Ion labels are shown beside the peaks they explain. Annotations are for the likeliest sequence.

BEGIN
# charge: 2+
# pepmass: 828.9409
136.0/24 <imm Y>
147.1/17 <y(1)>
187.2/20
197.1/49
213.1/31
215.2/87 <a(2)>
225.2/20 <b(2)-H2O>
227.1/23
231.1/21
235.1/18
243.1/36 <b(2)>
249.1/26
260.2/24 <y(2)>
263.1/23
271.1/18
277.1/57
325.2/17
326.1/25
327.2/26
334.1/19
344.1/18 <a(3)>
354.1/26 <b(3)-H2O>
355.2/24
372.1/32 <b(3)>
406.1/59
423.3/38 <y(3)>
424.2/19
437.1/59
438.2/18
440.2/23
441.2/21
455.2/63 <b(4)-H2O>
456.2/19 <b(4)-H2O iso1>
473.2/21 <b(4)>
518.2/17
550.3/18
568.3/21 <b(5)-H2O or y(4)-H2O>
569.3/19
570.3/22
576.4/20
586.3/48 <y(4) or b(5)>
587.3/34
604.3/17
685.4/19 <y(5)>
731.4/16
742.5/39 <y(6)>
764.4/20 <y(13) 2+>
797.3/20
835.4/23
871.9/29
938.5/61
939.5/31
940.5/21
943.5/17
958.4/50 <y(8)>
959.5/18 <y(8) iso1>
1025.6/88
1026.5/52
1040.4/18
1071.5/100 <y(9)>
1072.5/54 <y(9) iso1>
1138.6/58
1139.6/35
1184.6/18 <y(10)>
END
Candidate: EIETILESGVYYLK [confident, 99%]
PTMs: none
Chemical formula: C77H121N15O25
Calculated monoisotopic mass: 1655.8658 Da
Intensity explained: 40%
Observed mass: 1655.867 Da
Residues whose order the peaks leave open: E7-S8, V10-Y11

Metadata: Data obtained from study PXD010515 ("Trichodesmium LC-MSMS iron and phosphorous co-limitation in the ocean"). The biological material was derived from Trichodesmium erythraeum IMS101. Sample conditions: strain: IMS101. The digest was prepared with trypsin. Data acquired on Orbitrap Fusion. MS2 resolution: low (0.5 m/z tolerance).